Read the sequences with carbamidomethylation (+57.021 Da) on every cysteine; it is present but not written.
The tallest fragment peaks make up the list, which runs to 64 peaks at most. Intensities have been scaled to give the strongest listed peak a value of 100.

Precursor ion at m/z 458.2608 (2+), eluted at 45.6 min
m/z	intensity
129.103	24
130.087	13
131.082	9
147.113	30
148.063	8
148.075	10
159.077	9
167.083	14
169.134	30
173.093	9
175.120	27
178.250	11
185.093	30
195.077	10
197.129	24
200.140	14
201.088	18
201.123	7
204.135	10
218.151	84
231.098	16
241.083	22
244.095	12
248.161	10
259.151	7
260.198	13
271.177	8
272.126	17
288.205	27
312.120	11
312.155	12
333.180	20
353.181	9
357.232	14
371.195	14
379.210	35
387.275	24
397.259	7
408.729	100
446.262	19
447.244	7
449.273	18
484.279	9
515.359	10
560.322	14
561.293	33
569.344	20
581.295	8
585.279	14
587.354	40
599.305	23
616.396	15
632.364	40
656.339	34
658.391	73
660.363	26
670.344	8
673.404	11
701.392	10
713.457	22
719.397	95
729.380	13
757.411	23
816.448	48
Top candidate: VPSSVIDAK [secure, 99%]
PTMs: none
Elemental formula: C40H70N10O14
Error: -0.3 ppm
Intensity explained: 45%
From protein: Ribonuclease kappa (CELE_F49C12.12, Q20589)
Protein positions: 53-61
Species: Caenorhabditis elegans
Residues whose order the peaks leave open: none
Ions assigned:
129.103	24	y1-H2O
130.087	13	y1-NH3
131.082	9	?
147.113	30	y1
148.063	8	?
148.075	10	?
159.077	9	?
167.083	14	?
169.134	30	a2
173.093	9	?
175.120	27	?
178.250	11	?
185.093	30	?
195.077	10	?
197.129	24	b2
200.140	14	y2-H2O
201.088	18	?
201.123	7	y2-NH3
204.135	10	?
218.151	84	y2
231.098	16	?
241.083	22	?
244.095	12	?
248.161	10	?
259.151	7	?
260.198	13	?
271.177	8	?
272.126	17	PSS internal
288.205	27	?
312.120	11	?
312.155	12	?
333.180	20	y3
353.181	9	b4-H2O
357.232	14	?
371.195	14	b4
379.210	35	?
387.275	24	?
397.259	7	?
408.729	100	y8++
446.262	19	y4
447.244	7	?
449.273	18	?
484.279	9	PSSVI internal
515.359	10	?
560.322	14	?
561.293	33	?
569.344	20	?
581.295	8	?
585.279	14	?
587.354	40	?
599.305	23	PSSVID internal
616.396	15	?
632.364	40	y6
656.339	34	?
658.391	73	?
660.363	26	?
670.344	8	?
673.404	11	?
701.392	10	y7-H2O
713.457	22	?
719.397	95	y7
729.380	13	?
757.411	23	?
816.448	48	y8

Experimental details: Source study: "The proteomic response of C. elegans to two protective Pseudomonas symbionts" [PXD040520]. The sample under study is from Caenorhabditis elegans. Sample conditions: material: whole body; genotype: wild type; treatment: Escherichia coli OP50 (control); time: 12 h post L4 (young adult); medium: peptone-free medium plates. Proteins were subjected to digestion with trypsin. Instrument = Orbitrap Fusion Lumos; fragmentation = HCD.